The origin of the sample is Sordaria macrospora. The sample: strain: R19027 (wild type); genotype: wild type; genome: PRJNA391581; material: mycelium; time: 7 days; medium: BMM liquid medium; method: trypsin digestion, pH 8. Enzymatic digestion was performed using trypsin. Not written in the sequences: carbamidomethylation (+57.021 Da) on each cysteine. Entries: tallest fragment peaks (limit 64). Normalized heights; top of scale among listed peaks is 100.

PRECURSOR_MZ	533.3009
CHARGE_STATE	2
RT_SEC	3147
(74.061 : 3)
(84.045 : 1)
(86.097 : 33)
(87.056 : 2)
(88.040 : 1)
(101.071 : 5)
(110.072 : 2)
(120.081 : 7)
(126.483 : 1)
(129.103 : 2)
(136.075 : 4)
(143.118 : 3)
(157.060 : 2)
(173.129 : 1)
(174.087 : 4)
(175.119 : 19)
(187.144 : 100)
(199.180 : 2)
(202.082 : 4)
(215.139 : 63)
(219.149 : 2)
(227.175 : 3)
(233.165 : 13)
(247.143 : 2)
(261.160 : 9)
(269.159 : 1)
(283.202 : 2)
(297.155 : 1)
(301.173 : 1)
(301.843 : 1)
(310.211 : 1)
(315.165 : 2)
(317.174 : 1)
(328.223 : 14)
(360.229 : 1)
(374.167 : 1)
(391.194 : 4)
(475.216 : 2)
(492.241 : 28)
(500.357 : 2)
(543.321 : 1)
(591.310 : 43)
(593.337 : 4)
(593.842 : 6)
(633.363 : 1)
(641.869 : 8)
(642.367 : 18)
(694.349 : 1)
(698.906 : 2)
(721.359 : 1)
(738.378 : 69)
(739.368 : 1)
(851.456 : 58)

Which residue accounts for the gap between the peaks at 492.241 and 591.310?
Difference 99.069, in line with valine (V) (residue mass 99.068).

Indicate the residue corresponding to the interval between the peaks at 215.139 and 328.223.
The spacing comes out at 113.084. That corresponds to leucine or isoleucine (L/I), residue mass 113.084.

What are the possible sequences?
TLLFVTTDR
Probability: 99%

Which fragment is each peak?
74.061 [a(1)]; 86.097 [Imm-L/I]; 88.040 [Imm-D]; 120.081 [Imm-F]; 175.119 [y(1)]; 187.144 [a(2)]; 199.180 [internal LL-CO]; 215.139 [b(2)]; 219.149 [internal FV-CO]; 227.175 [internal LL]; 233.165 [internal LF-CO]; 247.143 [internal FV]; 261.160 [internal LF]; 310.211 [b(3)-H2O]; 328.223 [b(3)]; 360.229 [internal LFV]; 374.167 [y(3)-NH3]; 391.194 [y(3)]; 475.216 [y(4)-NH3]; 492.241 [y(4)]; 591.310 [y(5)]; 738.378 [y(6)]; 851.456 [y(7)]

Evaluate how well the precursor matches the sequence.
Error +0.6 ppm vs. calculated m/z 533.3006.

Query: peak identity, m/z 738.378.
The signal at m/z 738.378 is annotated y(6): the last 6 residues (FVTTDR), charge 1+.